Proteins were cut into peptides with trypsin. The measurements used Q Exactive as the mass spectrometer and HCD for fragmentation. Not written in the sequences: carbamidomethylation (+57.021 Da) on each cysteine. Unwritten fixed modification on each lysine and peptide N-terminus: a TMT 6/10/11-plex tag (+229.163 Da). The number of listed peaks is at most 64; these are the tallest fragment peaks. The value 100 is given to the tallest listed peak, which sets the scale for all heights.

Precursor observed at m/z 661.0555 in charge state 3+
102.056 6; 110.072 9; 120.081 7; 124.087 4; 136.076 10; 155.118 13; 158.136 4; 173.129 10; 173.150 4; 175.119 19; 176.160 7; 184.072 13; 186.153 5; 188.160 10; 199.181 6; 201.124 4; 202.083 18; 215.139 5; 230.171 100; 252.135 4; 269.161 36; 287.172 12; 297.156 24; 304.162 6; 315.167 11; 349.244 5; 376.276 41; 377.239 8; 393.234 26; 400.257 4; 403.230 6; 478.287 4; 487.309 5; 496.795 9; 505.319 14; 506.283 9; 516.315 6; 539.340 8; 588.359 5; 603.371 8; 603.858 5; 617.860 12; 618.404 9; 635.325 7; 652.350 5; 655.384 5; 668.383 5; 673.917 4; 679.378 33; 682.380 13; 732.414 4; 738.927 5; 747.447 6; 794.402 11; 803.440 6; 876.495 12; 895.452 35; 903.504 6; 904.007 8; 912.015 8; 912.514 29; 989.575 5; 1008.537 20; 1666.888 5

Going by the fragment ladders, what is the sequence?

Charge 3+ and m/z 661.0555 put the neutral mass of the precursor at 1980.145 Da.

y ions, from the C-terminus, starting at water plus a proton (19.018):
y1 376.276: +357.258 = K(+229.16)
y2 505.319: +129.043 = E
y3 618.404: +113.085 = L/I
y4 747.447: +129.043 = E
y5 876.495: +129.048 = E
y6 989.575: +113.080 = L/I
Going from the last y ion to the whole peptide (MH+): 991.58 = a gap that this step does not resolve

b ions read from the N-terminal end; the starting point is a proton (1.007):
b1 377.239: +376.232 = F with the terminal +229.16
b2 506.283: +129.044 = E
b3 635.325: +129.042 = E

Joining the ladders at b 635.325 and y 989.575: 357.26 = K(+229.16)

Matched peptide: FEEKLEELEK. Calculated mass: 1980.139 Da. The mass differences alone cannot distinguish L from I.

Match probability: 99%
Assigned peaks: 376.28 (y1); 505.32 (y2); 618.40 (y3); 747.45 (y4); 876.50 (y5); 989.58 (y6); 673.92 (y7++); 377.24 (b1); 506.28 (b2); 635.33 (b3); 496.80 (b4++); 617.86 (b6++); 682.38 (b7++); 738.93 (b8++); 803.44 (b9++); 487.31 (y2-H2O); 349.24 (a1); 478.29 (a2); 655.38 (precursor-NH3+++); 102.06 (imm(E)); 120.08 (imm(F)); 230.17 (cleaved tag)